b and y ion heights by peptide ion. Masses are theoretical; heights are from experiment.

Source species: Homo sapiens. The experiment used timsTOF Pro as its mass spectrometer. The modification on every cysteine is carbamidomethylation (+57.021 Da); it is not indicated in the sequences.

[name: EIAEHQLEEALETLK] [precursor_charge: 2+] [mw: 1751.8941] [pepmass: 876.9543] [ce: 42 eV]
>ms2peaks
m/z:1173.636 | i:46 | label:y(10)
m/z:1150.537 | i:22 | label:b(10)
m/z:1045.578 | i:24 | label:y(9)
m/z:950.458 | i:39 | label:b(8)
m/z:932.494 | i:26 | label:y(8)
m/z:821.415 | i:49 | label:b(7)
m/z:803.451 | i:31 | label:y(7)
m/z:708.331 | i:40 | label:b(6)
m/z:674.408 | i:64 | label:y(6)
m/z:580.273 | i:47 | label:b(5)
m/z:490.287 | i:86 | label:y(4)
m/z:443.214 | i:42 | label:b(4)
m/z:314.171 | i:50 | label:b(3)
m/z:260.197 | i:12 | label:y(2)
m/z:243.134 | i:100 | label:b(2)
//

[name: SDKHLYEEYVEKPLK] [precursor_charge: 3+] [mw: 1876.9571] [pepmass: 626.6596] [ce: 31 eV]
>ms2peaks
m/z:1005.562 | i:17 | label:y(8)
m/z:1002.453 | i:38 | label:b(8)
m/z:895.970 | i:66 | label:y(14)++
m/z:744.367 | i:9 | label:b(6)
m/z:713.456 | i:40 | label:y(6)
m/z:649.337 | i:56 | label:y(10)++
m/z:614.387 | i:38 | label:y(5)
m/z:583.262 | i:35 | label:b(9)++
m/z:581.304 | i:55 | label:b(5)
m/z:503.284 | i:25 | label:y(8)++
m/z:501.730 | i:55 | label:b(8)++
m/z:468.220 | i:46 | label:b(4)
m/z:372.687 | i:100 | label:b(6)++
m/z:357.250 | i:66 | label:y(3)
m/z:357.231 | i:48 | label:y(6)++
//

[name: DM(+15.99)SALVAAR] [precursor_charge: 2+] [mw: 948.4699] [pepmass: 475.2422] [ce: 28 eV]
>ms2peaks
m/z:687.415 | i:100 | label:y(7)
m/z:600.383 | i:36 | label:y(6)
m/z:534.223 | i:6 | label:b(5)
m/z:529.346 | i:52 | label:y(5)
m/z:421.139 | i:8 | label:b(4)
m/z:416.262 | i:54 | label:y(4)
m/z:350.102 | i:3 | label:b(3)
m/z:317.193 | i:25 | label:y(3)
m/z:263.070 | i:20 | label:b(2)
m/z:246.156 | i:6 | label:y(2)
//

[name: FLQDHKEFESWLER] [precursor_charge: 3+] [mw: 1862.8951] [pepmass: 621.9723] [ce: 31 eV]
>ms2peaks
m/z:1223.605 | i:16 | label:y(9)
m/z:1095.510 | i:21 | label:y(8)
m/z:966.468 | i:13 | label:y(7)
m/z:898.442 | i:14 | label:b(7)
m/z:858.921 | i:16 | label:y(13)++
m/z:819.400 | i:28 | label:y(6)
m/z:802.379 | i:54 | label:y(12)++
m/z:769.399 | i:8 | label:b(6)
m/z:738.349 | i:57 | label:y(11)++
m/z:690.357 | i:100 | label:y(5)
m/z:680.836 | i:34 | label:y(10)++
m/z:641.304 | i:8 | label:b(5)
m/z:631.296 | i:34 | label:b(10)++
m/z:612.306 | i:24 | label:y(9)++
m/z:603.325 | i:28 | label:y(4)
m/z:587.780 | i:31 | label:b(9)++
m/z:523.259 | i:30 | label:b(8)++
m/z:504.245 | i:22 | label:b(4)
m/z:483.738 | i:22 | label:y(7)++
m/z:449.725 | i:24 | label:b(7)++
m/z:417.246 | i:27 | label:y(3)
m/z:389.218 | i:18 | label:b(3)
m/z:345.682 | i:21 | label:y(5)++
m/z:304.162 | i:13 | label:y(2)
m/z:302.166 | i:19 | label:y(4)++
m/z:261.160 | i:13 | label:b(2)
//

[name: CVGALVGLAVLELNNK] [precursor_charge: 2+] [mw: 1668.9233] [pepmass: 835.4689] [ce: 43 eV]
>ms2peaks
m/z:1410.832 | i:14 | label:y(14)
m/z:1353.810 | i:21 | label:y(13)
m/z:1282.773 | i:18 | label:y(12)
m/z:1182.655 | i:9 | label:b(12)
m/z:1169.689 | i:72 | label:y(11)
m/z:1070.620 | i:71 | label:y(10)
m/z:1053.613 | i:21 | label:b(11)
m/z:1013.599 | i:30 | label:y(9)
m/z:940.528 | i:24 | label:b(10)
m/z:900.515 | i:64 | label:y(8)
m/z:841.460 | i:27 | label:b(9)
m/z:829.478 | i:50 | label:y(7)
m/z:770.423 | i:24 | label:b(8)
m/z:730.409 | i:26 | label:y(6)
m/z:657.339 | i:52 | label:b(7)
m/z:617.325 | i:73 | label:y(5)
m/z:600.317 | i:46 | label:b(6)
m/z:501.249 | i:100 | label:b(5)
m/z:488.283 | i:34 | label:y(4)
m/z:388.165 | i:69 | label:b(4)
m/z:375.199 | i:53 | label:y(3)
m/z:317.128 | i:78 | label:b(3)
m/z:261.156 | i:14 | label:y(2)
m/z:260.106 | i:34 | label:b(2)
//

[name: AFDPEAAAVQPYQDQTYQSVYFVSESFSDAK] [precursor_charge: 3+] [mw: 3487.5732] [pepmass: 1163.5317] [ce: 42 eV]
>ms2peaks
m/z:1593.743 | i:27 | label:y(14)
m/z:1465.685 | i:58 | label:y(13)
m/z:1465.180 | i:30 | label:y(26)++
m/z:1394.143 | i:42 | label:y(24)++
m/z:1378.652 | i:10 | label:y(12)
m/z:1309.090 | i:87 | label:y(22)++
m/z:1279.584 | i:35 | label:y(11)
m/z:1260.589 | i:9 | label:b(12)
m/z:1245.061 | i:11 | label:y(21)++
m/z:1116.521 | i:50 | label:y(10)
m/z:1050.974 | i:21 | label:y(18)++
m/z:1000.473 | i:100 | label:b(10)
m/z:969.452 | i:35 | label:y(9)
m/z:929.431 | i:46 | label:y(16)++
m/z:872.415 | i:42 | label:b(9)
m/z:870.384 | i:22 | label:y(8)
m/z:797.375 | i:78 | label:y(14)++
m/z:783.352 | i:37 | label:y(7)
m/z:773.346 | i:96 | label:b(8)
m/z:733.346 | i:37 | label:y(13)++
m/z:702.309 | i:45 | label:b(7)
m/z:654.309 | i:54 | label:y(6)
m/z:640.296 | i:50 | label:y(11)++
m/z:631.272 | i:39 | label:b(6)
m/z:567.277 | i:44 | label:y(5)
m/z:560.235 | i:40 | label:b(5)
m/z:558.764 | i:43 | label:y(10)++
m/z:431.193 | i:32 | label:b(4)
m/z:420.209 | i:45 | label:y(4)
//